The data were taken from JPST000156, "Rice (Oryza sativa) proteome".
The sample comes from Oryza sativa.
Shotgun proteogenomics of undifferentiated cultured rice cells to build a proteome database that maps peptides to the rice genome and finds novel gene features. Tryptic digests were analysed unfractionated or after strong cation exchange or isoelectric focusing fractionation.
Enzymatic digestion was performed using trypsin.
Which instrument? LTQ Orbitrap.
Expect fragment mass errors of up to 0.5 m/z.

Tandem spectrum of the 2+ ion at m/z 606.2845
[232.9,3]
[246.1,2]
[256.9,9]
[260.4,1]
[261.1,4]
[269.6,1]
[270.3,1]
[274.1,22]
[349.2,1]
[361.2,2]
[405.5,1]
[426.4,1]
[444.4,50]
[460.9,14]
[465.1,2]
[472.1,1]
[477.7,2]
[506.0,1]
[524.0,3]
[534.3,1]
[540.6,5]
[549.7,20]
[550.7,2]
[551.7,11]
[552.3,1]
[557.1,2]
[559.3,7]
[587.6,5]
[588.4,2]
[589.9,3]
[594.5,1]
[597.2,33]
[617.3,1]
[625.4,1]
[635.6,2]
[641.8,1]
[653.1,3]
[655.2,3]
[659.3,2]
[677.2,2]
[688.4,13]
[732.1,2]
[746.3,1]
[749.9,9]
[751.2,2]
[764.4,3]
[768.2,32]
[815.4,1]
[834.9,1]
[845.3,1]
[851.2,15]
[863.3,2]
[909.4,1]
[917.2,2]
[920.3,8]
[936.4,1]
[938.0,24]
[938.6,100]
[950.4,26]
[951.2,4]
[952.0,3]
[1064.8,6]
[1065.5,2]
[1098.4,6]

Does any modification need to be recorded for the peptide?
Yes. Present: carbamidomethylation on C2.

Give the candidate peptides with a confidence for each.
  IC[+57.0215]SYEDPSLK, near certain

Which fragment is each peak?
274.1 -> b2, 361.2 -> b3, 444.4 -> y4, 460.9 -> y8-H2O++, 524.0 -> b4, 549.7 -> y9++, 559.3 -> y5, 597.2 -> parent-H2O++, 653.1 -> b5, 688.4 -> y6, 768.2 -> b6, 851.2 -> y7, 920.3 -> y8-H2O, 938.6 -> y8, 1098.4 -> y9